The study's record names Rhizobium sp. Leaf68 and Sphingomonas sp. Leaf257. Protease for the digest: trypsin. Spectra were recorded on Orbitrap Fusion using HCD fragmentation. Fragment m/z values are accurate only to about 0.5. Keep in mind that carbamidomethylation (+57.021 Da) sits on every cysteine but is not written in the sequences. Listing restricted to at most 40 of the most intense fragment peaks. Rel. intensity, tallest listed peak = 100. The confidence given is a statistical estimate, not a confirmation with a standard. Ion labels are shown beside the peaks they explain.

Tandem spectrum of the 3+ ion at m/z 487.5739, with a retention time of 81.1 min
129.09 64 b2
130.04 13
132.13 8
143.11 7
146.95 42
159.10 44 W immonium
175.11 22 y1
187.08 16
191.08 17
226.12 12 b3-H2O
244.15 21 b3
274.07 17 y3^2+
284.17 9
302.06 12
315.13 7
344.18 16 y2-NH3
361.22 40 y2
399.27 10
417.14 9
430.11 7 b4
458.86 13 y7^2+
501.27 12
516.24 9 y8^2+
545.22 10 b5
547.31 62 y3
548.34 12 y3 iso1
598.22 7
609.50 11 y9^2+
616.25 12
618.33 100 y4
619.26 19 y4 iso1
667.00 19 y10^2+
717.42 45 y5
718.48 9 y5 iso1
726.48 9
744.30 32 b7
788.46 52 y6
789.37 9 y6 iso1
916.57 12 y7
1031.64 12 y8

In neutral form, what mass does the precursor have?
1459.700 Da, calculated as (m/z − 1.00728) × 3.

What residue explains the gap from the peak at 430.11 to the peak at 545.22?
Between the peaks lies a gap of 115.11, matching aspartate (D), for which the residue mass is 115.03.

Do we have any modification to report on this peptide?
No, there is none to report.

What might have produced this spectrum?
- GADWDKAVAWWR, probability 0.99

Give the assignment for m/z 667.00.
m/z 667.00 is y10^2+: the last 10 residues (DWDKAVAWWR), charge 2+.